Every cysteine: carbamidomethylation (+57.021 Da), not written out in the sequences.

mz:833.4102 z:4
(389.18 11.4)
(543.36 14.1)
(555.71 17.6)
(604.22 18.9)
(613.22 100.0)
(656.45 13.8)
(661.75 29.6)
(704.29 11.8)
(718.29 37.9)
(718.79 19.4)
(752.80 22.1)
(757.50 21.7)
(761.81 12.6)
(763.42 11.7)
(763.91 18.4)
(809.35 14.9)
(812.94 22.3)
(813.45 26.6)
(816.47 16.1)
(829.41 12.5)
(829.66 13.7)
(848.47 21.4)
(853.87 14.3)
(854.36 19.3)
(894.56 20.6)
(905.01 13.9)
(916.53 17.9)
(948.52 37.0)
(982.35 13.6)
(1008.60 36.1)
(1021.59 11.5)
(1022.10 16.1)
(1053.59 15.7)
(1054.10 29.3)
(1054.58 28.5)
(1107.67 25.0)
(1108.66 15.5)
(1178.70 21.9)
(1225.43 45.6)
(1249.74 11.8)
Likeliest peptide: DDSTSHSDHQDPISLAVEM[+15.9949]AAVNHTILALAR
Conf.: almost certain
Mods: oxidation on M19
Formula: C139H224N42O51S
Monoisotopic mass: 3329.5946 Da
Precursor error: +5.1 ppm
Source protein: Homeobox-containing protein 1 (HMBOX1, Q6NT76)
Species: Homo sapiens
Measured neutral mass: 3329.612 Da
Identified fragments: 543.36 y5, 555.71 b10 2+, 604.22 b11-H2O 2+, 613.22 b11 2+, 656.45 y6, 661.75 b12 2+, 718.29 b13 2+, 752.80 b14-H2O 2+, 757.50 y7, 761.81 b14 2+, 763.42 y14 2+, 763.91 y14 2+ isotope, 809.35 b15-H2O 2+, 812.94 y15 2+, 813.45 y15 2+ isotope, 816.47 y16-CH4SO 2+, 848.47 y16 2+, 853.87 b16 2+, 894.56 y8, 905.01 y17 2+, 916.53 y18-CH4SO 2+, 948.52 y18 2+, 982.35 b9, 1008.60 y9, 1021.59 y20-CH4SO 2+, 1022.10 y20-CH4SO 2+ isotope, 1053.59 y20 2+, 1107.67 y10, 1178.70 y11, 1225.43 b11, 1249.74 y12

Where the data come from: The origin of the sample is Homo sapiens. MS2 fragmentation method: HCD.